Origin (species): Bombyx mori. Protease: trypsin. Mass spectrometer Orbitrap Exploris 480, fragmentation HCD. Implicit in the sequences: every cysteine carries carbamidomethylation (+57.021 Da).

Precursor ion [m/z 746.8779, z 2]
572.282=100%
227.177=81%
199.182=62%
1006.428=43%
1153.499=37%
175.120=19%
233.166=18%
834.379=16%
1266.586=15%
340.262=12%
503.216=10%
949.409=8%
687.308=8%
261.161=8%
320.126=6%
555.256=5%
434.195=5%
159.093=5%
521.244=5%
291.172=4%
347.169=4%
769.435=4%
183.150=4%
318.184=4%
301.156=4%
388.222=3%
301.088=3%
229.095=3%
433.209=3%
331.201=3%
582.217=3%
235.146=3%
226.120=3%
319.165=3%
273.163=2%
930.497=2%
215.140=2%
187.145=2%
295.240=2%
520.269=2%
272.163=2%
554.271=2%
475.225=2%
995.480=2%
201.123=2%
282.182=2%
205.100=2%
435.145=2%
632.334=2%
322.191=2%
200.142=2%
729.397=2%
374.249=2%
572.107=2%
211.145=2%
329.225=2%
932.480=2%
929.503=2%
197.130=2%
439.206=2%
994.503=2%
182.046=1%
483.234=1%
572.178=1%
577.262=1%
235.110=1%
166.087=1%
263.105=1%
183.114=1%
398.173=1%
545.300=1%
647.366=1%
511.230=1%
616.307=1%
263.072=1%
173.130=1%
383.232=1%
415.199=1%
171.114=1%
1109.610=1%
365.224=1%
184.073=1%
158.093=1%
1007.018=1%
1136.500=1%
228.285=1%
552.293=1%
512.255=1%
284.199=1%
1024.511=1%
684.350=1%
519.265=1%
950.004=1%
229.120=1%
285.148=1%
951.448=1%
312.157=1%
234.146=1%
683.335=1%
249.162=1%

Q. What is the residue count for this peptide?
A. Peptide length = 13 residues.

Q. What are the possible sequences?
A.
* LLLFGDFDPQGDR, probability 99%

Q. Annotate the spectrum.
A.
175.12  y1
347.17  y3
475.23  y4
572.28  y5
687.31  y6
834.38  y7
949.41  y8
1006.43  y9
1153.50  y10
1266.59  y11
227.18  b2
340.26  b3
158.09  y1-17
554.27  y5-18
555.26  y5-17
199.18  a2
205.10  internal FG
226.12  internal PQ
233.17  internal LF-28
235.11  internal DF-28
261.16  internal LF
263.11  internal DF
318.18  internal LFG
320.13  internal FGD
374.25  internal LLF
433.21  internal LFGD

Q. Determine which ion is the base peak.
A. m/z 572.282 is labelled y5, which refers to the last 5 residues (PQGDR), charge 1+.